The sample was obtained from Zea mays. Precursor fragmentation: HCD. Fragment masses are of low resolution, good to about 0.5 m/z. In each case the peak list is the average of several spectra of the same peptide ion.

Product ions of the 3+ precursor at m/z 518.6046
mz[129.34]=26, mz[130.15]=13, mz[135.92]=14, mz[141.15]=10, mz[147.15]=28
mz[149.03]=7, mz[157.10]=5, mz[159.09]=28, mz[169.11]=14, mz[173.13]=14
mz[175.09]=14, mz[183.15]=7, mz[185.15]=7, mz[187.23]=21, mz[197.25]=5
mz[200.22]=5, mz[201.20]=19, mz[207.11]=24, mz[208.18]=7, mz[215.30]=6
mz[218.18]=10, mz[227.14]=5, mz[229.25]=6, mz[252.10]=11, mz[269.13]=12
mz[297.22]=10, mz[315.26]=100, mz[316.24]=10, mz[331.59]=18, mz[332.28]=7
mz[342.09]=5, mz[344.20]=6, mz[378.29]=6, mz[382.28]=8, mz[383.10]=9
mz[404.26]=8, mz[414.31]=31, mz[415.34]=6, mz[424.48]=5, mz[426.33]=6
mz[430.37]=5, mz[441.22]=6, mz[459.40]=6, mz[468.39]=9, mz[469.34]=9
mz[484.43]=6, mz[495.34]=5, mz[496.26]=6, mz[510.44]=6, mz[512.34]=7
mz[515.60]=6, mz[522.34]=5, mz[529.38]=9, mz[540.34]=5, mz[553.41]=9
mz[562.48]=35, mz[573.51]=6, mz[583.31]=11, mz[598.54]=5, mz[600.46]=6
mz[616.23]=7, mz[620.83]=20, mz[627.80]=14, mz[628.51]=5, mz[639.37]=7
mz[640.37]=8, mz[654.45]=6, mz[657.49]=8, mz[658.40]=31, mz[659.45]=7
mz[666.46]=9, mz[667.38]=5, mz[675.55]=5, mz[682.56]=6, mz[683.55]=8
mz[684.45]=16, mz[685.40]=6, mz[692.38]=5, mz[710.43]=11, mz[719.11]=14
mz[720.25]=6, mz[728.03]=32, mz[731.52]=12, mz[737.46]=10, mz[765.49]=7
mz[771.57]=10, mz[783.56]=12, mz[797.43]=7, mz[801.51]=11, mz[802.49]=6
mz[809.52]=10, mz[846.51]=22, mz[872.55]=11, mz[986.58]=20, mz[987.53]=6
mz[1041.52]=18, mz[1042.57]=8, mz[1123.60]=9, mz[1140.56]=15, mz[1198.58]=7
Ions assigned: [(147.15, "y1"), (159.09, "a2"), (169.11, "b2-H2O"), (187.23, "b2"), (200.22, "y2-H2O"), (201.20, "y2-NH3"), (218.18, "y2"), (297.22, "y3-H2O"), (315.26, "y3"), (414.31, "y4"), (415.34, "y4 iso1"), (512.34, "y5-NH3"), (529.38, "y5"), (540.34, "a5"), (553.41, "y10-H2O^2"), (562.48, "y10^2"), (627.80, "y11^2"), (640.37, "y6-H2O"), (658.40, "y6"), (659.45, "y6 iso1"), (684.45, "y12^2"), (719.11, "y13-H2O^2"), (728.03, "y13^2"), (771.57, "y7"), (783.56, "b7"), (872.55, "y8"), (986.58, "y9"), (987.53, "y9 iso1"), (1123.60, "y10"), (1140.56, "b10")]
Candidate: VSLMHNTIEDVPAK (prob. 99%)
PTMs: none
Calculated monoisotopic mass: 1552.7919 Da
Residues whose order the peaks leave open: none